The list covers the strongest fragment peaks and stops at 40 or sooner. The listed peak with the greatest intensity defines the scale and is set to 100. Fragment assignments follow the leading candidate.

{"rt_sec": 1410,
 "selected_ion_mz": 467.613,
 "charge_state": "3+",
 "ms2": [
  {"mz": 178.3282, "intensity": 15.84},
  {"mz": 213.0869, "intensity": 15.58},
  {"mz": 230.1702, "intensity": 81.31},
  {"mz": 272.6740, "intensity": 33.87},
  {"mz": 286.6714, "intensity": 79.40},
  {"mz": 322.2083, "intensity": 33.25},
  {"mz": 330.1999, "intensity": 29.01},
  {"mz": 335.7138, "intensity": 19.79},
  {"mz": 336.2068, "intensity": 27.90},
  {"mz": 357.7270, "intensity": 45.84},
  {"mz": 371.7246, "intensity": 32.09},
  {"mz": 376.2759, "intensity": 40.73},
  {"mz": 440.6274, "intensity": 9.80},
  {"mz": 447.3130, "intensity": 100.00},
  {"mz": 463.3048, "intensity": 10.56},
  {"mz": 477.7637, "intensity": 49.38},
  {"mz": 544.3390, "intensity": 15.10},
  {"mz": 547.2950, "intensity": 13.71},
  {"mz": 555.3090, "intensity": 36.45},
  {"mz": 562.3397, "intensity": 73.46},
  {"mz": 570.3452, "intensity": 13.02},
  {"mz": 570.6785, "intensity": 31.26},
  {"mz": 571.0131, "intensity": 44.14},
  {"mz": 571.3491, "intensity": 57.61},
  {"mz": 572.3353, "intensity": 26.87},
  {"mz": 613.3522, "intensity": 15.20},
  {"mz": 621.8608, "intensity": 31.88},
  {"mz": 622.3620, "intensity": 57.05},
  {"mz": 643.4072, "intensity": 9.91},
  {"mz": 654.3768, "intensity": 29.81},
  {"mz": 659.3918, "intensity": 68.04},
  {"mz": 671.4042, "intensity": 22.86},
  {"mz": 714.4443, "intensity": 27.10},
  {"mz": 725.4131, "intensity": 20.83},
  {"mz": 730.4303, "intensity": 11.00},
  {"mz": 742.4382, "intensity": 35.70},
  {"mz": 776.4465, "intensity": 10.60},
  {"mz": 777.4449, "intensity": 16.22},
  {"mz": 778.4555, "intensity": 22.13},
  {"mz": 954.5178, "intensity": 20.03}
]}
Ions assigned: y1+ +K(+229.16) = 376.2759; y2+ +A = 447.3130; y3+ +D = 562.3397; y4+ +P = 659.3918; y4++ = 330.1999; y5+ +A = 730.4303; b3+ +(+229.16)-RGE = 572.3353; b3++ = 286.6714; b4+ +V = 671.4042; b4++ = 336.2068; b5+ +A = 742.4382; b5++ = 371.7246; b7+ +PD = 954.5178; b7++ = 477.7637; b3-NH3+ = 555.3090; b4-NH3+ = 654.3768; b5-NH3+ = 725.4131; a3+ = 544.3390; a4+ = 643.4072; a5+ = 714.4443; int PD = 213.0869; cleaved tag = 230.1702
Best candidate: (+229.16)-RGEVAPDAK(+229.16)
P(correct): 99%
Runners-up: none in contention
Mods: a TMT 6/10/11-plex tag on the N-terminus and a TMT 6/10/11-plex tag on K9; Formula: C55[13C]8H107N15[15N]2O18; Monoisotopic mass: 1399.8189 Da; Bond coverage: 6 of 8; Source protein: Galectin-1 (LGALS1, P09382); Organism: Homo sapiens; Precursor neutral mass: 1399.817 Da

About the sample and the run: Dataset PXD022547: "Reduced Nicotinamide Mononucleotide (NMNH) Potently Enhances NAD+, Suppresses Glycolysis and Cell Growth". The sample is from Homo sapiens. Conditions of this sample: material: cultured cells. Digestion enzyme: trypsin. Note that the data were acquired on Orbitrap Fusion Lumos with HCD fragmentation.